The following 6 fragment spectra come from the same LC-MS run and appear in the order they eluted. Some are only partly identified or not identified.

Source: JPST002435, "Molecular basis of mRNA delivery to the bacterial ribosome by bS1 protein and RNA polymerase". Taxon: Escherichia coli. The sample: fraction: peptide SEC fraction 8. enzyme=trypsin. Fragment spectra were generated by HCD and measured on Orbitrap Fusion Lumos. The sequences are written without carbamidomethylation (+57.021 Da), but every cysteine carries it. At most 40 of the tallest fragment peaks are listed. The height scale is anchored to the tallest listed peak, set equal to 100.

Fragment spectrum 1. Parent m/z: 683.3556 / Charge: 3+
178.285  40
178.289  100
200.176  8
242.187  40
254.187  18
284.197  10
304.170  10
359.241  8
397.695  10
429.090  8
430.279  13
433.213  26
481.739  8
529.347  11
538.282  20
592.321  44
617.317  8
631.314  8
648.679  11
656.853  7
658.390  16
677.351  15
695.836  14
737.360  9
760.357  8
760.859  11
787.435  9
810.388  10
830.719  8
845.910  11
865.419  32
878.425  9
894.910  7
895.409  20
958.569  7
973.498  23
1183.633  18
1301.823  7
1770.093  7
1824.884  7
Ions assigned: {"y_3": 359.24, "y_4": 430.28, "y_5": 529.35, "y_6": 658.39, "y_7": 787.44, "y_9": 973.50, "y_11": 1183.63, "y_11^2": 592.32, "b_7": 737.36, "b_8^2": 397.70, "b_9": 865.42, "b_9^2": 433.21, "b_10^2": 481.74, "b_11^2": 538.28, "b_13^2": 631.31, "b_14^2": 695.84, "b_15^2": 760.36, "precursor-18^3": 677.35, "internal-VAL": 284.20, "b_15^2 isotope": 760.86}
Putative IDs:
  AGKE[Methyl]EAHGAPLGEEEVALAR | uncertain, 40%
  AGKEE[Methyl]AHGAPLGEEEVALAR | uncertain, 40%
  AGK[Methyl]EEAHGAPLGEEEVALAR | outside chance, 5%

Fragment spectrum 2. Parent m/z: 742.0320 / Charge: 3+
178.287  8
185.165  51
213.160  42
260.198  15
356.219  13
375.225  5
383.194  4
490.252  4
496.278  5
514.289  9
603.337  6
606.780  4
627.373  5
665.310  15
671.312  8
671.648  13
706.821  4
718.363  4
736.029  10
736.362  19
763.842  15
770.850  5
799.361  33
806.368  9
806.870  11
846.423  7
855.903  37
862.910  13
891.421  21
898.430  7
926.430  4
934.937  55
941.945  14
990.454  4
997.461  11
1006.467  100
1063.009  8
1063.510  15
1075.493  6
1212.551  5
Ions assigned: {"y_2": 260.20, "y_3": 375.23, "y_4": 490.25, "y_5": 603.34, "y_6": 718.36, "y_8": 846.42, "y_10": 1075.49, "y_11": 1212.55, "y_11^2": 606.78, "y_13^2": 706.82, "y_14^2": 763.84, "y_15^2": 799.36, "y_16^2": 855.90, "y_17^2": 891.42, "y_18^2": 934.94, "y_19^2": 1006.47, "y_19^3": 671.31, "y_20^2": 1063.01, "b_2": 213.16, "b_3": 356.22, "b_5": 514.29, "b_6": 627.37, "y_18-17^2": 926.43, "y_19-18^2": 997.46, "b_5-18": 496.28, "a_2": 185.17, "precursor-18^3": 736.03, "precursor-17^3": 736.36, "y_19^3 isotope": 671.65, "y_20^2 isotope": 1063.51}
Putative IDs:
  VLE[Methyl]SAIANAEHNDGADIDDLK | probable, 90%
Bond coverage: 16 of 20

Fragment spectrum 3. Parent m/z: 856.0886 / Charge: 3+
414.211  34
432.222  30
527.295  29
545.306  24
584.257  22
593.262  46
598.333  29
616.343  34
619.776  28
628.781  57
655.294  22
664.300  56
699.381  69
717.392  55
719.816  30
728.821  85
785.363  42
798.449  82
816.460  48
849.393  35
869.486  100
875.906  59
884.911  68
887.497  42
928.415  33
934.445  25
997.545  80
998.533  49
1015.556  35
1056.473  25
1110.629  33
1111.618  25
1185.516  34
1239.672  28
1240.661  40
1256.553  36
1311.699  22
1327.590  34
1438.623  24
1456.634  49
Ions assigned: -
Putative IDs: not identified

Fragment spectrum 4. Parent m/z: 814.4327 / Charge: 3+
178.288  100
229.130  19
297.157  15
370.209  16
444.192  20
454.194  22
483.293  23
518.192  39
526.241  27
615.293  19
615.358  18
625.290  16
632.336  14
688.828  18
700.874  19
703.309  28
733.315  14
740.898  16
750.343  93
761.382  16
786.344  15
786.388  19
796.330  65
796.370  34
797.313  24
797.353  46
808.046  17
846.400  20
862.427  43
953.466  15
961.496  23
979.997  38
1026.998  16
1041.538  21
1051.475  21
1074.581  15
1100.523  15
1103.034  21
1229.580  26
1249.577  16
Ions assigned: {"y_5": 632.34, "y_6": 761.38, "y_7": 862.43, "y_8": 961.50, "y_9": 1074.58, "y_12^2": 700.87, "y_17^2": 980.00, "b_4": 370.21, "b_5": 483.29, "b_10": 1041.54}
Putative IDs:
  AIQGLPM[Oxidation]SVQPTQLVTETLNER | probable, 85%
  something else | outside chance, 15%
Bond coverage: 8 of 21

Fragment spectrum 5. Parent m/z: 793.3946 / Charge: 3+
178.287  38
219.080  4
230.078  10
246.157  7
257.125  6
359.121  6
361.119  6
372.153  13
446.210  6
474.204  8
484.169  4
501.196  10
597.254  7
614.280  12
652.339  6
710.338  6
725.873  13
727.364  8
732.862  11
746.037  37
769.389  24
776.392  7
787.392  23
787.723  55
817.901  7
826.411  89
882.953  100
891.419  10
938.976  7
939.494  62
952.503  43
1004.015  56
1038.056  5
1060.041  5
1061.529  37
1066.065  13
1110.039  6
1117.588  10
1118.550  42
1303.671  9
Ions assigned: -
Putative IDs: no peptide assigned

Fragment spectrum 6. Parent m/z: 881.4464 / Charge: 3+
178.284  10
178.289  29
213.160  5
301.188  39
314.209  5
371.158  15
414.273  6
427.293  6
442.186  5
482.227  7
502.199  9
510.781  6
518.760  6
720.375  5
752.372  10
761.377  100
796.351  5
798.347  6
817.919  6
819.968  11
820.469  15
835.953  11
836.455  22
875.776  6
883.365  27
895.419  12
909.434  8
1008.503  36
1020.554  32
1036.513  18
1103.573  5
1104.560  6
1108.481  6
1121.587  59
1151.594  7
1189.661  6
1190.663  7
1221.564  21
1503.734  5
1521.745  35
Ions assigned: {"y_3": 301.19, "y_4": 414.27, "y_9": 1020.55, "y_9^2": 510.78, "y_10": 1151.59, "y_14": 1521.75, "y_14^2": 761.38, "y_15^2": 817.92, "b_2": 213.16, "b_8": 796.35, "b_9": 895.42, "b_10": 1008.50, "b_11": 1121.59, "y_14-18": 1503.73, "y_14-18^2": 752.37, "b_11-18": 1103.57, "b_11-17": 1104.56, "precursor-17^3": 875.78, "internal-PGTD": 371.16, "internal-PGTDM": 502.20, "internal-PAQYFL": 720.38}
Putative IDs:
  IVDAQGN[Ammonia-loss]DVLIPGTDMPAQYFLPGK | outside chance, 30%
  IVDAQ[Ammonia-loss]GNDVLIPGTDMPAQYFLPGK | outside chance, 5%
  something else | favoured, 65%